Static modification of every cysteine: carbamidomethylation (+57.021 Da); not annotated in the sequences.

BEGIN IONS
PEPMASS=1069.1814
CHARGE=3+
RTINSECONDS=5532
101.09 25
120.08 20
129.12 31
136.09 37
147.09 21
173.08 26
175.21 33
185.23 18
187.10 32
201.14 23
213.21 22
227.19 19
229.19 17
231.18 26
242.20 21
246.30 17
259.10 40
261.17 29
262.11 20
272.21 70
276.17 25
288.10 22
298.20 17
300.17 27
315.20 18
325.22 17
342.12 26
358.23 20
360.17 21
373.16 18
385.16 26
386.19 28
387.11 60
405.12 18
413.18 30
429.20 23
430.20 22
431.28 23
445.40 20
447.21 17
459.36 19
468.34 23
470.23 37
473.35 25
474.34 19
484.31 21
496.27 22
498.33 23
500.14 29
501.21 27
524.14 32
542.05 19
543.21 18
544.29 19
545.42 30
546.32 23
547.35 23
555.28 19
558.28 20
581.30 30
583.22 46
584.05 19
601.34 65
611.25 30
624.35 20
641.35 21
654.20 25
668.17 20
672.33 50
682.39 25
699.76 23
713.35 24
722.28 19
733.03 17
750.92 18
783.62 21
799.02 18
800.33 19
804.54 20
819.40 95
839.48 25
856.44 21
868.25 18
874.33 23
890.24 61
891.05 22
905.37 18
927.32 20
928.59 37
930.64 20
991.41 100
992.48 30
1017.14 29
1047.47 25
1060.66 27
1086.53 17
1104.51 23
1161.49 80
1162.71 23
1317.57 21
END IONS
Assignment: EFQPSDLGIVSGNTVDNGDVGITAFATNNPR - confident
Mods: none
Elemental formula: C137H213N39O50
Protein match: Putative DNA-directed RNA polymerase beta subunit 5 (SPN3US_0241, G5DEY4)
Residues: 951-981
Order taken from the database: E1-Q3, P4-G8, I9-V10, G12-V20
Ion assignments: immonium F 120.08, y1 175.21, b2-H2O 259.10, y2 272.21, y3 386.19, b3-H2O 387.11, b3 405.12, y4 500.14, y11 2+ 581.30, y5 601.34, y6 672.33, b7-NH3 800.33, y7 819.40, b8-H2O 856.44, b8 874.33, y8 890.24, y8 isotope 891.05, y9 991.41, y9 isotope 992.48, y20 2+ 1017.14, y21 2+ 1060.66, b10 1086.53, y10 1104.51, y11 1161.49

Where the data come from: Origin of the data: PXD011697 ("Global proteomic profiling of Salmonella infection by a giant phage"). This sample is of Salmonella phage SPN3US origin. Sample details: material: cells; medium: M9CA medium with glucose. The protein sample was treated with trypsin for digestion. Spectra were acquired on Orbitrap Fusion Lumos. Fragments were measured at unit resolution, so match them within 0.5 m/z.